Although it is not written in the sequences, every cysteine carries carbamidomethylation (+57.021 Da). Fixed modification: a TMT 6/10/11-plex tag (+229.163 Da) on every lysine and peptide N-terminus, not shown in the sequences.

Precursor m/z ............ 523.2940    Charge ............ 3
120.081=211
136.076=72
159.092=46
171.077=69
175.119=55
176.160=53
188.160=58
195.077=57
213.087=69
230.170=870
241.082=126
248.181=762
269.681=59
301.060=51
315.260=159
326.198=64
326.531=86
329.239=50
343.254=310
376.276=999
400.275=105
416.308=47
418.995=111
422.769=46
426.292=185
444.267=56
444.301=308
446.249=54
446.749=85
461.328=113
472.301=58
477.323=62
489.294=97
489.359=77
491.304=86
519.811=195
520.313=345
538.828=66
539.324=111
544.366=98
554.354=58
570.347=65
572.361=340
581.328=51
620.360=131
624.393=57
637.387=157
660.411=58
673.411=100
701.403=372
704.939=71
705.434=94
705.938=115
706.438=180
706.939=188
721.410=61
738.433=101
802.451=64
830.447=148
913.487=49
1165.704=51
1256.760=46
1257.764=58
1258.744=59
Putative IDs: {"LTQEETNFK": "very high"}
Modifications: only the fixed ones; Calculated monoisotopic mass: 1566.8659 Da; Matched intensity: 52%; Cleavages seen: 7 of 8; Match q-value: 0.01; Order not shown by the fragments: N7-F8
Annotation: 376.276 is y1, 230.170 is tag ion, 701.403 is b4, 572.361 is b3, 343.254 is b1, 444.301 is b2, 120.081 is immonium F, 426.292 is b2-H2O, 315.260 is a1, 637.387 is y3, 830.447 is b5, 620.360 is y3-NH3, 738.433 is y4, 673.411 is a4, 544.366 is a3, 802.451 is a5, 721.410 is y4-NH3, 554.354 is b3-H2O, 913.487 is b6-H2O, 416.308 is a2

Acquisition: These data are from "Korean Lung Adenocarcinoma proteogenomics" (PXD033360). Species sampled: Homo sapiens. Experimental condition: material: lung tissue; clinical group: never-smoker lung adenocarcinoma without EGFR or ALK alteration; extract: tryptic peptides, high-pH reversed-phase fraction, global proteome; fraction: 10. Enzymatic digestion was performed using trypsin. Run on Q Exactive, fragmented with HCD.